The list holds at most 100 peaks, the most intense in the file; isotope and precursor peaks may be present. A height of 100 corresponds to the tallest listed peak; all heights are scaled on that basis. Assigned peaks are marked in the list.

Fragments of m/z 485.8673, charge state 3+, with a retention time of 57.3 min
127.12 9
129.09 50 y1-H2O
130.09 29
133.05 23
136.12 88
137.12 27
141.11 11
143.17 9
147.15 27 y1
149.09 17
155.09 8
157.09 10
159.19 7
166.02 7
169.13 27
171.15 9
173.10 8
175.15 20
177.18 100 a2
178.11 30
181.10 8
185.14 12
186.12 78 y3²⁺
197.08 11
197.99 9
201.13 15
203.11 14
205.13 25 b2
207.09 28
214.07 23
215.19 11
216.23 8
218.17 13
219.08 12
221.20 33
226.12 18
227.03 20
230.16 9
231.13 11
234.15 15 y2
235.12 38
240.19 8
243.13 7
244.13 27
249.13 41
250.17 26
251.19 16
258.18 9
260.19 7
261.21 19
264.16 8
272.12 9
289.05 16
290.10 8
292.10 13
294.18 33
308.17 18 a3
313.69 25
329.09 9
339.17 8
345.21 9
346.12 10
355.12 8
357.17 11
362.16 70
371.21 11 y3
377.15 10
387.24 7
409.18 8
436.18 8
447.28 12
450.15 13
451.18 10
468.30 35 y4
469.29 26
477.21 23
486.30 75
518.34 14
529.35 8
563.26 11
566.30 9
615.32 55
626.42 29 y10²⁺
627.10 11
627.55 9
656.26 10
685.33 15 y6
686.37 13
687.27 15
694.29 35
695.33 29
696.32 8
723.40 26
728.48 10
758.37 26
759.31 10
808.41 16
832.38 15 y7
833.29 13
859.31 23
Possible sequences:
* GFMC(cam)QFGC(cam)PHSK (0.99)
Chemical formula: C62H90N18O17S3
Monoisotopic mass: 1454.5893 Da
Matched intensity: 21%
Cleavages seen: 7 of 11
Protein's organism: Prymnesium parvum

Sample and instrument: The sample was taken from Prymnesium parvum. Experimental condition: strain: 12B1; material: lyophilized cell pellet; extract: tryptic peptides (urea/SDS lysate). The proteins had been digested by trypsin. The instrument in this experiment was Orbitrap Fusion; ions were fragmented by HCD. Fragment masses are of low resolution, good to about 0.5 m/z.